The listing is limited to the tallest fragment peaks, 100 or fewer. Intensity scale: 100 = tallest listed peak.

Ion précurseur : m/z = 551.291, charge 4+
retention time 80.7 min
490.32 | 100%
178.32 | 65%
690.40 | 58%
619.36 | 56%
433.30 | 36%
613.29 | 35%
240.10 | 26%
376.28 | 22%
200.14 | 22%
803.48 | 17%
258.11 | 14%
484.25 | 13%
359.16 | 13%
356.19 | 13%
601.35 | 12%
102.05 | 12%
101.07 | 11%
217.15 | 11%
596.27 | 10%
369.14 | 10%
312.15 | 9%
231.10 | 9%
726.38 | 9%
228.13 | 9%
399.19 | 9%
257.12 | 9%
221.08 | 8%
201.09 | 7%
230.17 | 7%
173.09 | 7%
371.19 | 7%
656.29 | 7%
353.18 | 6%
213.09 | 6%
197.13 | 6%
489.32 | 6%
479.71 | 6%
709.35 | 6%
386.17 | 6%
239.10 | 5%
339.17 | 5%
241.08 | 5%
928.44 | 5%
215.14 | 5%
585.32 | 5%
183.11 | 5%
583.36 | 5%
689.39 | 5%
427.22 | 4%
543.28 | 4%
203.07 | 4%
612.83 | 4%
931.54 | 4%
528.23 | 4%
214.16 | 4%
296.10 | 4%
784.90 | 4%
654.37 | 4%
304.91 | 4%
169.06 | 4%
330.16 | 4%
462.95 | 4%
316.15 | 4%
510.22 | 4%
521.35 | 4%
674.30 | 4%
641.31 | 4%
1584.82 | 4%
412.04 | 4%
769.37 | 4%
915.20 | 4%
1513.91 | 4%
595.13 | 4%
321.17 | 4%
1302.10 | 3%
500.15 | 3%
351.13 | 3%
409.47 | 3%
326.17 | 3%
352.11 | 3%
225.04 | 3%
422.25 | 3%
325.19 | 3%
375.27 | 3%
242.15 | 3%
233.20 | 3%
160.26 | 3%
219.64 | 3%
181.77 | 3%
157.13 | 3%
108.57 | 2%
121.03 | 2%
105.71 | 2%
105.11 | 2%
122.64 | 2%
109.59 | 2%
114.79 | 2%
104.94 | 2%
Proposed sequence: NLQQEISDLTEQIAEGGK[TMT6plex] - 0.99
Modified residues: a TMT 6/10/11-plex tag on K18
Matched intensity: 69%
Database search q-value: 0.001
Precursor neutral mass: 2201.135 Da
Order taken from the database: N1-L2, S7-D8, L9-E11
Peak identities: y3 at 490.32 | y5 at 690.40 | y4 at 619.36 | y2 at 433.30 | b5 at 613.29 | int QE-H2O at 240.10 | y1 at 376.28 | a2 at 200.14 | y6 at 803.48 | int QE at 258.11 | b4 at 484.25 | int TEQ at 359.16 | b3 at 356.19 | y4-H2O at 601.35 | immonium E at 102.05 | immonium Q at 101.07 | y2++ at 217.15 | b5-NH3 at 596.27 | int EIS-H2O at 312.15 | int TE at 231.10 | b6 at 726.38 | b2 at 228.13 | int QQ at 257.12 | int AE at 201.09 | intact tag at 230.17 | int AE-CO at 173.09 | int QEI at 371.19 | int QEI-H2O at 353.18 | int TE-H2O at 213.09 | int LT-H2O at 197.13 | b6-NH3 at 709.35 | int QQE at 386.17 | b3-NH3 at 339.17 | b8 at 928.44 | int LT at 215.14 | int SD at 203.07 | y7 at 931.54 | int LQ-CO at 214.16 | int EIS at 330.16 | int ISD at 316.15 | int LQ at 242.15

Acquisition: The analysed material came from Mus musculus. Sample conditions: strain: C57BL/6J; material: quadriceps muscle; extract: TiO2 phosphopeptide enrichment (acetyl-lysine flow-through); sex: male; mixed groups: young, aged, aged + Corylin, pooled reference. Enzyme used for proteolysis: trypsin. Source instrument: Orbitrap Fusion Lumos.